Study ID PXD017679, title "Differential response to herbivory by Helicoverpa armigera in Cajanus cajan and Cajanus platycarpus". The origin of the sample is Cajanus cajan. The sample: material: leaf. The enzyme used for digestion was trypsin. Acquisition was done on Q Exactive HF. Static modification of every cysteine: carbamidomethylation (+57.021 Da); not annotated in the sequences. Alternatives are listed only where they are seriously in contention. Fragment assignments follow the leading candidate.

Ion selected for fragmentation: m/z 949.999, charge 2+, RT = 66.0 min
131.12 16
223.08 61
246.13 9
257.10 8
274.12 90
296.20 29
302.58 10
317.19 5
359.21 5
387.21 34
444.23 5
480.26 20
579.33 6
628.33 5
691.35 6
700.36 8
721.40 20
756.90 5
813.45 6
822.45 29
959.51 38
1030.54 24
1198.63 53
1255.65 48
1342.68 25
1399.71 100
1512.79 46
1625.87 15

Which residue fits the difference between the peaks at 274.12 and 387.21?
Here the gap is 113.09, a match for leucine or isoleucine (L/I) with its residue mass of 113.08.

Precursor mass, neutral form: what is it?
The value is 1897.983 Da, the product of (m/z − 1.00728) and 2.

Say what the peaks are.
317.19 → y3
480.26 → y4
579.33 → y5
721.40 → y7
822.45 → y8
959.51 → y9
1030.54 → y10
1198.63 → y12
1255.65 → y13
628.33 → y13^2
1342.68 → y14
1399.71 → y15
700.36 → y15^2
1512.79 → y16
756.90 → y16^2
1625.87 → y17
813.45 → y17^2
274.12 → b2
387.21 → b3
691.35 → y15-18^2
246.13 → a2
359.21 → a3
444.23 → internal-CIIG

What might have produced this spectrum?
LCIIGSGPAAHTAAVYAAR
Confidence: 0.99

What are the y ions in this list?
y3, y4, y5, y7, y8, y9, y10, y12, y13, y14, y15, y16 and y17.

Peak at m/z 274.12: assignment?
The ion b2 accounts for m/z 274.12: the first 2 residues (LC), charge 1+.